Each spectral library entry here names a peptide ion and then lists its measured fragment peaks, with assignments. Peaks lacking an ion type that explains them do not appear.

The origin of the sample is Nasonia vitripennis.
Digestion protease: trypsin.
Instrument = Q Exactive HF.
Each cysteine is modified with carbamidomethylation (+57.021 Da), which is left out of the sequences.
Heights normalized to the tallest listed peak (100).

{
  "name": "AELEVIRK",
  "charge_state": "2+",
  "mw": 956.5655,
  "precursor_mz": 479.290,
  "masses": [72.081, 84.045, 84.081, 86.097, 102.055, 129.102, 130.086, 147.112, 173.092, 185.165, 201.087, 213.160, 215.138, 243.134, 379.249, 416.297, 434.763, 515.367, 644.409, 757.492],
  "heights": [73, 9, 40, 100, 15, 61, 11, 21, 45, 26, 58, 8, 14, 15, 33, 12, 11, 25, 35, 30],
  "ion": ["immonium V", "immonium E-H2O", "immonium K-NH3", "immonium L/I", "immonium E", "y1-H2O", "y1-NH3", "y1", "a2", "internal VI-CO", "b2", "internal VI", "internal EL-CO", "internal EL", "y6^2", "y3", "y7-H2O^2", "y4", "y5", "y6"]
}
Match probability: 99%

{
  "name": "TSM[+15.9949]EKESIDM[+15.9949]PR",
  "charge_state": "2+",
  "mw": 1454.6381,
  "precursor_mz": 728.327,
  "masses": [189.086, 272.171, 355.209, 419.205, 534.230, 634.288, 696.327, 734.347, 799.391, 863.396, 991.488, 1120.512],
  "heights": [6, 7, 20, 17, 7, 8, 100, 20, 8, 22, 6, 6],
  "ion": ["b2", "y2", "y3-CH4SO", "y3", "y4", "y10^2", "parent-CH4SO^2", "y6", "y7-CH4SO", "y7", "y8", "y9"]
}
Match probability: 99%